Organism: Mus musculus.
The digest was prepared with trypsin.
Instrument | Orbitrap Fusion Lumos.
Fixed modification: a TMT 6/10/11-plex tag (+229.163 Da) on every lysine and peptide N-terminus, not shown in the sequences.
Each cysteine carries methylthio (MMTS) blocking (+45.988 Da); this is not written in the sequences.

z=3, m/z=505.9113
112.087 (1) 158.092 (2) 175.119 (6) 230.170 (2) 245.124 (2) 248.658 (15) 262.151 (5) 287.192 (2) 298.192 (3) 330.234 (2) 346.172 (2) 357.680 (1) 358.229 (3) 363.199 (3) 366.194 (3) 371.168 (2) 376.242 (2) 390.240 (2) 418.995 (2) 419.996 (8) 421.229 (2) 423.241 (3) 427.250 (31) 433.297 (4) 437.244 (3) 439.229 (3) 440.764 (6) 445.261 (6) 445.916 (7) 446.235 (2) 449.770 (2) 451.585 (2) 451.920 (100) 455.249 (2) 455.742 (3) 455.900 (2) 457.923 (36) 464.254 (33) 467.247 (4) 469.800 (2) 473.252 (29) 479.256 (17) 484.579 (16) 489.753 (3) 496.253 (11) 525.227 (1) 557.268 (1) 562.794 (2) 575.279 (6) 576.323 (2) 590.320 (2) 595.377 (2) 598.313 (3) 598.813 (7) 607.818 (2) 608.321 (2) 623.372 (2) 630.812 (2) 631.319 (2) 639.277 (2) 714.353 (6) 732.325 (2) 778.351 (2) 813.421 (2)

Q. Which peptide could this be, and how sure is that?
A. GAS(ph)PVREM(ox)TSR (confidence 0.99)

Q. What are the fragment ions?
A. 175.119 -> y1, 262.151 -> y2, 363.199 -> y3, 639.277 -> y5, 496.253 -> y8^2, 287.192 -> b1, 358.229 -> b2, 525.227 -> b3, 439.229 -> b6^2, 158.092 -> y1-NH3, 245.124 -> y2-NH3, 346.172 -> y3-NH3, 446.235 -> y4-CH4SO, 575.279 -> y5-CH4SO, 778.351 -> y6-NH3, 464.254 -> y8-CH4SO^2, 427.250 -> b3-H3PO4, 623.372 -> b5-H3PO4, 390.240 -> b6-H3PO4^2, 330.234 -> a2, 473.252 -> precursor-H3PO4^3, 484.579 -> precursor-CH4SO^3, 112.087 -> imm(R-NH3), 230.170 -> whole tag